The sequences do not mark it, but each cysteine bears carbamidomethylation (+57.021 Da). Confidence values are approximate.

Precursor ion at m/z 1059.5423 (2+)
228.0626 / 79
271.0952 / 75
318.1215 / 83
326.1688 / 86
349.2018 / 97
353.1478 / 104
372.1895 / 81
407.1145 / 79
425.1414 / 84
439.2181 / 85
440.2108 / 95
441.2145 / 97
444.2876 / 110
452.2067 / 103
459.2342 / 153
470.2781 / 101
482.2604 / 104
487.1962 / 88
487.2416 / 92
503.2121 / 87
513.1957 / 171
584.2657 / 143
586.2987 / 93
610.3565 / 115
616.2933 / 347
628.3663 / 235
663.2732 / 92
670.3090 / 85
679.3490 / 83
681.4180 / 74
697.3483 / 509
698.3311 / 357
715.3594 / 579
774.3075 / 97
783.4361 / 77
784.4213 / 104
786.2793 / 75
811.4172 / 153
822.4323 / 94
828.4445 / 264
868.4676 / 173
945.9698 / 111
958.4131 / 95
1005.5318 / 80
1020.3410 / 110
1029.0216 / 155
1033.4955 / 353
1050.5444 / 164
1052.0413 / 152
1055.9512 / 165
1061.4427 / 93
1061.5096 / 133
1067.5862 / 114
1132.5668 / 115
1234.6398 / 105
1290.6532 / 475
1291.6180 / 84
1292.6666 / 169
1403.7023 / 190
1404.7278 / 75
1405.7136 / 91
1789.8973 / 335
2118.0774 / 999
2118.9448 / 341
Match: LNTEGTVIGTVTSGCPSPSLK
Match probability: 90%
Modified residues: only the fixed ones; Theoretical neutral mass: 2117.0674 Da; Matched intensity: 46%; Bonds covered: 8 of 20; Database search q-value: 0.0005; Measured neutral mass: 2117.070 Da; Stretches of unproven order: L1-N2, E4-T6, G9-T10, T12-C15, P16-K21
Assigned peaks:
228.0626 / 79 "unknown"
271.0952 / 75 "unknown"
318.1215 / 83 "unknown"
326.1688 / 86 "unknown"
349.2018 / 97 "unknown"
353.1478 / 104 "unknown"
372.1895 / 81 "unknown"
407.1145 / 79 "unknown"
425.1414 / 84 "unknown"
439.2181 / 85 "unknown"
440.2108 / 95 "b4-H2O"
441.2145 / 97 "unknown"
444.2876 / 110 "unknown"
452.2067 / 103 "unknown"
459.2342 / 153 "unknown"
470.2781 / 101 "unknown"
482.2604 / 104 "internal PSPSL"
487.1962 / 88 "unknown"
487.2416 / 92 "unknown"
503.2121 / 87 "unknown"
513.1957 / 171 "unknown"
584.2657 / 143 "unknown"
586.2987 / 93 "unknown"
610.3565 / 115 "y6-H2O"
616.2933 / 347 "b6"
628.3663 / 235 "y6"
663.2732 / 92 "unknown"
670.3090 / 85 "unknown"
679.3490 / 83 "unknown"
681.4180 / 74 "unknown"
697.3483 / 509 "b7-H2O"
698.3311 / 357 "b7-NH3"
715.3594 / 579 "b7"
774.3075 / 97 "unknown"
783.4361 / 77 "unknown"
784.4213 / 104 "unknown"
786.2793 / 75 "unknown"
811.4172 / 153 "b8-NH3"
822.4323 / 94 "unknown"
828.4445 / 264 "b8"
868.4676 / 173 "unknown"
945.9698 / 111 "y19²⁺"
958.4131 / 95 "unknown"
1005.5318 / 80 "unknown"
1020.3410 / 110 "unknown"
1029.0216 / 155 "unknown"
1033.4955 / 353 "y10"
1050.5444 / 164 "p-H2O²⁺"
1052.0413 / 152 "unknown"
1055.9512 / 165 "unknown"
1061.4427 / 93 "unknown"
1061.5096 / 133 "unknown"
1067.5862 / 114 "unknown"
1132.5668 / 115 "y11"
1234.6398 / 105 "unknown"
1290.6532 / 475 "unknown"
1291.6180 / 84 "unknown"
1292.6666 / 169 "unknown"
1403.7023 / 190 "unknown"
1404.7278 / 75 "unknown"
1405.7136 / 91 "unknown"
1789.8973 / 335 "y18"
2118.0774 / 999 "p"
2118.9448 / 341 "unknown"

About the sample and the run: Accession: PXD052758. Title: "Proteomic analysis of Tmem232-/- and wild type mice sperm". Species of origin: Mus musculus. Proteins were digested with trypsin. Spectra from timsTOF Pro. Note that fragments of known charge are reported as if singly charged.